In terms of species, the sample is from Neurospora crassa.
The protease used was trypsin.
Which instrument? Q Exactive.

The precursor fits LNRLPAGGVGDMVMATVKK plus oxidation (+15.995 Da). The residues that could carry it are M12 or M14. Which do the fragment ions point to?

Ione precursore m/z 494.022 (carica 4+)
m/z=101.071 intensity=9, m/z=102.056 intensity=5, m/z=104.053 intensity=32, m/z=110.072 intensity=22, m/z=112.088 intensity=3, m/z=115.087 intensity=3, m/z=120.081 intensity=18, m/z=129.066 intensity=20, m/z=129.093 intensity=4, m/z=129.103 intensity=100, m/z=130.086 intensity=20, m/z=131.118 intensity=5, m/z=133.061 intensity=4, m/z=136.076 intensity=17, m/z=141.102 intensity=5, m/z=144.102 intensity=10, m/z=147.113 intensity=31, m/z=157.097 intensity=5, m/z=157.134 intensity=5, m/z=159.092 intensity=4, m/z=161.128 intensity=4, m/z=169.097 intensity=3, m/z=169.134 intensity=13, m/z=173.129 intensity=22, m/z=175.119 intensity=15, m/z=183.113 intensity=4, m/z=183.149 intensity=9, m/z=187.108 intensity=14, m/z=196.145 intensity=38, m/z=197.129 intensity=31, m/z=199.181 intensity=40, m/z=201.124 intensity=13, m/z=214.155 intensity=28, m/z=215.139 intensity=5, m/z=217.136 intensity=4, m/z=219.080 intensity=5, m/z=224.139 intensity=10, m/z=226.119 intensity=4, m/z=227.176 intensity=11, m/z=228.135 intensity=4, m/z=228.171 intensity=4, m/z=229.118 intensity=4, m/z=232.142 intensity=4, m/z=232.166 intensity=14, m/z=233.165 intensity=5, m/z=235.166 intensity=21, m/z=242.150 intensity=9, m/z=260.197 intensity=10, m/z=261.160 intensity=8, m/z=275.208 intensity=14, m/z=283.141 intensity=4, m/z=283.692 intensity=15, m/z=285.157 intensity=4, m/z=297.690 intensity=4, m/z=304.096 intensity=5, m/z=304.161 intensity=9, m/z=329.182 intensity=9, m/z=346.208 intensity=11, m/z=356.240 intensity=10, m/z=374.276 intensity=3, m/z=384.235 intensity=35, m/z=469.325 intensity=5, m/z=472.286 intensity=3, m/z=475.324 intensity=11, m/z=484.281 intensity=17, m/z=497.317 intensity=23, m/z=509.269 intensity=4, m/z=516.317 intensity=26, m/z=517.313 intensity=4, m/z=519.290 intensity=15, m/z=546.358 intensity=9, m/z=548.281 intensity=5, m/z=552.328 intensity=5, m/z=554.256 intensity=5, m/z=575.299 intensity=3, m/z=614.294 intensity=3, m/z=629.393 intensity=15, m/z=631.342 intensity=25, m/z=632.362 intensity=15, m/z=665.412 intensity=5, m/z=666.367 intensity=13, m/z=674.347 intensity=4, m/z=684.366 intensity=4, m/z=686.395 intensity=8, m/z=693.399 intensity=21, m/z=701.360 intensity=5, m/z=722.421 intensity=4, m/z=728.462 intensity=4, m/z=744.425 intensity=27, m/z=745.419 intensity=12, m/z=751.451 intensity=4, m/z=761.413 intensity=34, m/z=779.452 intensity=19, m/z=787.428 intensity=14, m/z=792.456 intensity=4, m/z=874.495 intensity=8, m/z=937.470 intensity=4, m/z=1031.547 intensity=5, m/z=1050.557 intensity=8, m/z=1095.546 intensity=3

The site of modification is M14; the peptide is LNRLPAGGVGDMVM[+15.9949]ATVKK. Compatible with y6+ at 693.399 and y7+ at 792.456: M14. Not compatible: M12.

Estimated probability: 0.99
Explained peaks:
- y1+, 147.113
- y2+, 275.208
- y3+, 374.276
- y4+, 475.324
- y5+, 546.358
- y6+, 693.399
- y7+, 792.456
- y10+, 1095.546
- y10++, 548.281
- b2+, 228.135
- b3+, 384.235
- b4+, 497.317
- b5++, 297.690
- b6+, 665.412
- b7+, 722.421
- b8+, 779.452
- b11+, 1050.557
- y1-H2O+, 129.103
- y1-NH3+, 130.086
- y7-CH4SO+, 728.462
- a3+, 356.240
- a4+, 469.325
- internal PAG, 226.119
- internal PAGG, 283.141
- internal AGGV, 285.157
- internal GDM, 304.096
- imm. M, 104.053
- imm. R-NH3, 112.088